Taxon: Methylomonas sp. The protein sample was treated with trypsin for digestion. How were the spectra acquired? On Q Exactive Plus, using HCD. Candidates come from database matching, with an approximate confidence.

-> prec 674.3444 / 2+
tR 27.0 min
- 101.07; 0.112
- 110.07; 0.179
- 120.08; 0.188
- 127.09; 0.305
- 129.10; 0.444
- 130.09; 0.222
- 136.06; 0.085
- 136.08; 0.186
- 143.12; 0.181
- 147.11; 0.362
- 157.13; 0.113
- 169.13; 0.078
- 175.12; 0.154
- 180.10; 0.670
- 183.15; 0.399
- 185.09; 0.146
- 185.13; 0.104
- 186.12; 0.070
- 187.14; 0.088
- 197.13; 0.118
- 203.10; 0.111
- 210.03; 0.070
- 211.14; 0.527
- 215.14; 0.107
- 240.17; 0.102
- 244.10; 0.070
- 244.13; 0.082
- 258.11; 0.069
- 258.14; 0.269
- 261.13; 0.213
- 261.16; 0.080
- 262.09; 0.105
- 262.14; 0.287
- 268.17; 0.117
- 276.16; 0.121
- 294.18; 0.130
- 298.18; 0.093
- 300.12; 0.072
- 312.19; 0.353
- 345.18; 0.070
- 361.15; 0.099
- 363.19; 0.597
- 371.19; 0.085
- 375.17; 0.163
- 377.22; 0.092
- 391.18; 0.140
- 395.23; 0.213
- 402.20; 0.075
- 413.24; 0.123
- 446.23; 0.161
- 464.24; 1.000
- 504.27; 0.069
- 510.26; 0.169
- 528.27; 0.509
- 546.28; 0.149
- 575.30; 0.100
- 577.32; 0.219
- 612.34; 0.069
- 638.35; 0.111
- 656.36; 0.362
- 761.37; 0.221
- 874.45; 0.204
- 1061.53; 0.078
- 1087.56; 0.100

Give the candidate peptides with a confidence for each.
IM(ox)NVLGEAIDEK, 0.99

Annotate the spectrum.
129.10 (y1-H2O); 130.09 (y1-NH3); 147.11 (y1); 197.13 (b2-CH4SO); 258.14 (y2-H2O); 261.13 (b2); 276.16 (y2); 375.17 (b3); 391.18 (y3); 504.27 (y4); 575.30 (y5); 761.37 (y7); 874.45 (y8); 1087.56 (y10)

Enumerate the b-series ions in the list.
b2 and b3.

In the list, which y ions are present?
y1, y2, y3, y4, y5, y7, y8 and y10.

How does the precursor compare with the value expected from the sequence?
Theoretical m/z 674.3449; mass error -0.7 ppm.

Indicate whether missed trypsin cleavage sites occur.
No site was missed.